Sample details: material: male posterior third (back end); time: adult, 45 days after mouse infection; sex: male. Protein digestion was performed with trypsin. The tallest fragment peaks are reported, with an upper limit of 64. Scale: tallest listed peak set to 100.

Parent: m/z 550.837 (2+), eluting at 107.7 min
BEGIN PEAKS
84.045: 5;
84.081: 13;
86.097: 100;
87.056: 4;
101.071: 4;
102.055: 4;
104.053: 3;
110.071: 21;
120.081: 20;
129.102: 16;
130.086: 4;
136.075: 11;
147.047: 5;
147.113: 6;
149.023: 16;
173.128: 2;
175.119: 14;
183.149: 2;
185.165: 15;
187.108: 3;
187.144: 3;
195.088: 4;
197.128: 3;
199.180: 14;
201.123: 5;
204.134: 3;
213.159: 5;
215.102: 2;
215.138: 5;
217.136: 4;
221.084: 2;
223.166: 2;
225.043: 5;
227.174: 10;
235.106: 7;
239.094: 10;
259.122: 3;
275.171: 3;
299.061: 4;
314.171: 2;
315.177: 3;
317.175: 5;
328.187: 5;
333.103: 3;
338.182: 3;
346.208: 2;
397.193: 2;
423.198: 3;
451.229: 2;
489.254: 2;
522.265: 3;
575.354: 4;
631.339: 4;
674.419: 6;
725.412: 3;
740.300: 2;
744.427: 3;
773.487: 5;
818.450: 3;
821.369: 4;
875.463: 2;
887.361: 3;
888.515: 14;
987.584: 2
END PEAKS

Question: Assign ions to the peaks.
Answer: 175.119 is y1; 575.354 is y5; 674.419 is y6; 773.487 is y7; 888.515 is y8; 987.584 is y9; 213.159 is b2; 328.187 is b3; 185.165 is a2; 314.171 is internal VDV; 86.097 is imm. L/I

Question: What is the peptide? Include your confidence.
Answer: IVDVVTSVLR (99%)
Apparently also in the isolation window: ILMIGLDAAGK [z=2] - 147.113 is y1; 204.134 is y2; 227.174 is b2; 275.171 is y3; 346.208 is y4; 631.339 is y7; 744.427 is y8; 875.463 is y9